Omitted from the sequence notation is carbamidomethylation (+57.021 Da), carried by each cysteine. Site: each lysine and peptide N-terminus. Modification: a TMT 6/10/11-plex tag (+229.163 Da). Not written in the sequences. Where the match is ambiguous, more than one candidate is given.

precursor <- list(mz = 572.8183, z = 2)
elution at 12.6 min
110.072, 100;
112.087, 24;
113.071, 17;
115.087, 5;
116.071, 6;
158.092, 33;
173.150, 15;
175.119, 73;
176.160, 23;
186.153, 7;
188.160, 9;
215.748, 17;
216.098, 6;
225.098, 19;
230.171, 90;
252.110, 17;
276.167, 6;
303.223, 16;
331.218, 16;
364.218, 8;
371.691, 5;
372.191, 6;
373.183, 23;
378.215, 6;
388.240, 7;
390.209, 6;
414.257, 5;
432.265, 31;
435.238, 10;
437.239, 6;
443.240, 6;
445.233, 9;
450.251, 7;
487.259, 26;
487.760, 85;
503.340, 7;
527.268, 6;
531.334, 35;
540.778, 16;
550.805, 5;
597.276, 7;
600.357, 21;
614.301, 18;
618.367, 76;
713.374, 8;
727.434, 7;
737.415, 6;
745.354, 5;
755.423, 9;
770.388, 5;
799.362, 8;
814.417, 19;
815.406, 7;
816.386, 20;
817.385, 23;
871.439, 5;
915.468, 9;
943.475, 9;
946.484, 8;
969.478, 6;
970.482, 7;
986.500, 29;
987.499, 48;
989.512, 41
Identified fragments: {"H immonium": 110.072, "R-17 immonium": 112.087, "y1-17": 158.092, "y1": 175.119, "internal NT": 216.098, "internal SH": 225.098, "whole tag": 230.171, "internal HN": 252.110, "y2": 276.167, "a1": 303.223, "b1": 331.218, "y3-17": 373.183, "b5^2+": 378.215, "y3": 390.209, "b2-18": 414.257, "b2": 432.265, "b6^2+": 435.238, "a3": 503.340, "y4": 527.268, "b3": 531.334, "y5-17": 597.276, "b4-18": 600.357, "y5": 614.301, "b4": 618.367, "y6": 713.374, "a5": 727.434, "b5-18": 737.415, "b5": 755.423, "y7": 814.417}
Candidate: TTVSHNTR
Conf.: confident, 99%
Precursor mass error: +1.9 ppm; Intensity explained: 58%; Bonds covered: 7 of 7; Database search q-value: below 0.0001; Source protein: NADH-cytochrome b5 reductase 1 (Cyb5r1, Q9DB73); Residues: 55-62

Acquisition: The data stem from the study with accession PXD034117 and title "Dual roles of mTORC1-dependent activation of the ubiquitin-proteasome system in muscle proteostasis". Material from Mus musculus was analysed. Experimental condition: material: skeletal muscle. enzyme=trypsin. Recorded on Q Exactive HF.